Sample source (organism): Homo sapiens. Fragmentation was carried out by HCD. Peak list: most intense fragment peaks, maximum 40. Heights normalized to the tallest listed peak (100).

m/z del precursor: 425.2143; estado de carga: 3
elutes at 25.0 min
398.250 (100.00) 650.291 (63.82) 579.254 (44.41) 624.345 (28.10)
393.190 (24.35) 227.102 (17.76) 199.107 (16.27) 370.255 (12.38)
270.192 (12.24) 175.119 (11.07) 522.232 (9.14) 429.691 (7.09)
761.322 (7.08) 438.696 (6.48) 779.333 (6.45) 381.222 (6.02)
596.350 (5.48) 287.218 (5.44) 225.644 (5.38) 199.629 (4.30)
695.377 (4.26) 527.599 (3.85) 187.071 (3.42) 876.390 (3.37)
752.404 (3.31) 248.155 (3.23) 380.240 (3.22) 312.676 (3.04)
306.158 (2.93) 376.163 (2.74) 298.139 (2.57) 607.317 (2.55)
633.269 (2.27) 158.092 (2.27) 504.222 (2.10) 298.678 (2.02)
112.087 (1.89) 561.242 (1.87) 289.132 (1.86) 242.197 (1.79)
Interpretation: RLQPEAGESMR
Est. probability: 0.99
Mods: none | Theoretical neutral mass: 1272.6245 Da | Precursor error: -2.7 ppm | Share of listed intensity explained: 96% | Bond coverage: 9 of 10 | Protein match: Cyclin-dependent kinase 14 (CDK14, O94921) | Location: 442-452 | Taxon: Homo sapiens | Residues the ladder does not order: R1-L2
Identified fragments:
398.250 (100.00)(b3) 650.291 (63.82)(y6) 579.254 (44.41)(y5) 624.345 (28.10)(b5)
393.190 (24.35)(y3) 227.102 (17.76)(int(PE)) 199.107 (16.27)(int(PE-CO)) 370.255 (12.38)(a3)
270.192 (12.24)(b2) 175.119 (11.07)(y1) 522.232 (9.14)(y4) 429.691 (7.09)(y8-H2O++)
761.322 (7.08)(y7-H2O) 438.696 (6.48)(y8++) 779.333 (6.45)(y7) 381.222 (6.02)(b3-NH3)
596.350 (5.48)(a5) 287.218 (5.44)(?) 225.644 (5.38)(?) 199.629 (4.30)(b3++)
695.377 (4.26)(b6) 527.599 (3.85)(?) 187.071 (3.42)(int(GE)) 876.390 (3.37)(y8)
752.404 (3.31)(b7) 248.155 (3.23)(b4++) 380.240 (3.22)(b3-H2O) 312.676 (3.04)(b5++)
306.158 (2.93)(y2) 376.163 (2.74)(y3-NH3) 298.139 (2.57)(int(PEA)) 607.317 (2.55)(b5-NH3)
633.269 (2.27)(y6-NH3) 158.092 (2.27)(y1-NH3) 504.222 (2.10)(y4-H2O) 298.678 (2.02)(?)
112.087 (1.89)(immonium R-NH3) 561.242 (1.87)(y5-H2O) 289.132 (1.86)(y2-NH3) 242.197 (1.79)(a2)